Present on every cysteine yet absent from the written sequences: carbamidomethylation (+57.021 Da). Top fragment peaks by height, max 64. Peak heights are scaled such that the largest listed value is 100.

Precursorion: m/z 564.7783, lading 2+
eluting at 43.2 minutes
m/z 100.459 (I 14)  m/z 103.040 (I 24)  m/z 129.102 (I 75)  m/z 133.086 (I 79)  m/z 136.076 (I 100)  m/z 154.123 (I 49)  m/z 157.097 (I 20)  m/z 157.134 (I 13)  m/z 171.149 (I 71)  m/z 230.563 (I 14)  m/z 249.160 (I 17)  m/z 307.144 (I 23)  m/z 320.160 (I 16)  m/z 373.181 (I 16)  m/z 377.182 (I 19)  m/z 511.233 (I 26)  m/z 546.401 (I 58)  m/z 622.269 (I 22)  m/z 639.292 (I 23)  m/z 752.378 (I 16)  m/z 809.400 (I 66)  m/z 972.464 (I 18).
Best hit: (carb)-LYGIQGFCK
How sure: 0.85
Modifications: carbamylation on the N-terminus | Share of listed intensity explained: 54% | Order not shown by the fragments: G6-F7, C8-K9
Peak identities: 129.102 a1, 136.076 imm. Y, 157.097 b1, 307.144 y2, 320.160 b2, 377.182 b3, 511.233 y4, 622.269 y5-NH3, 639.292 y5, 752.378 y6, 809.400 y7, 972.464 y8

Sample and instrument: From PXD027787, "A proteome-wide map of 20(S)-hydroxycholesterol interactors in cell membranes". In terms of species, the sample is from Mus musculus. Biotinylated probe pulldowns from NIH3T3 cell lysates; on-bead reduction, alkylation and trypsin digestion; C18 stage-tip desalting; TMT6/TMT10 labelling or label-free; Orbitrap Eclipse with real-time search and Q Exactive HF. The sample: strain: NIH3T3; material: cell lysate; extract: biotinylated 20(S)-hydroxycholesterol probe pulldown. Protease for the digest: trypsin. Spectra were acquired by HCD fragmentation.